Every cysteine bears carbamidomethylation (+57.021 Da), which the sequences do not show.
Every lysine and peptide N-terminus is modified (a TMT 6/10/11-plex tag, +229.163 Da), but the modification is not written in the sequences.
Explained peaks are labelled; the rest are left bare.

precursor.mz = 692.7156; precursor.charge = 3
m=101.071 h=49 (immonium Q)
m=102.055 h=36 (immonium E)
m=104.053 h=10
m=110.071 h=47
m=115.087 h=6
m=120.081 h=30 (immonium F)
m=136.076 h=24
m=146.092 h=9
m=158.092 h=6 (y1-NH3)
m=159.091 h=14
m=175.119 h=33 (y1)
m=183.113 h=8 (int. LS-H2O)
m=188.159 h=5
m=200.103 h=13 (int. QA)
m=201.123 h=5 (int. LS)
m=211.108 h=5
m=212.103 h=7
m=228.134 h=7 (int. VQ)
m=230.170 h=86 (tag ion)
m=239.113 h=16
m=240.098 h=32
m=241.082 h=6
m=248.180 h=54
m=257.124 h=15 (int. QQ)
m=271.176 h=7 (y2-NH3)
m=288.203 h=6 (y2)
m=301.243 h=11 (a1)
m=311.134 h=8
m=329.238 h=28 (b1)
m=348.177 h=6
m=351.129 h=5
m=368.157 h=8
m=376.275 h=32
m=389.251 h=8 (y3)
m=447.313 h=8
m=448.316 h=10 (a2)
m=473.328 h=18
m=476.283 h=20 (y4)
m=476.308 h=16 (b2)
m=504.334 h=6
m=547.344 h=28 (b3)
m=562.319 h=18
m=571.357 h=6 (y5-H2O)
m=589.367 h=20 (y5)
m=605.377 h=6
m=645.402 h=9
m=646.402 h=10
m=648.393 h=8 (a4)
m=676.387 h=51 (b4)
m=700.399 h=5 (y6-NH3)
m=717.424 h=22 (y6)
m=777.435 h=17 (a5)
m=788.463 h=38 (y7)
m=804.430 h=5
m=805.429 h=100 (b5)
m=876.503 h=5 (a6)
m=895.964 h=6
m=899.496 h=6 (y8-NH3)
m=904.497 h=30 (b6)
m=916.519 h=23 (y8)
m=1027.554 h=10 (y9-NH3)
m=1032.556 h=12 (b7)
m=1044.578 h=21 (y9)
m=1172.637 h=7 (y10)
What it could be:
* VFAEEVQQQAQLSTIR | 99%
Chemical formula: C88[13C]4H151N24[15N]O29 | Intensity explained: 68% | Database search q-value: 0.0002 | Protein: Eukaryotic translation initiation factor 3 subunit L (EIF3L, A0A669EH63) | Species: Oreochromis niloticus | Measured neutral mass: 2075.125 Da | Order not shown by the fragments: none

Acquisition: The sample derives from Oreochromis niloticus niloticus. Conditions of this sample: fraction: 10. Enzyme: trypsin. Instrument: Q Exactive (fragmentation by HCD).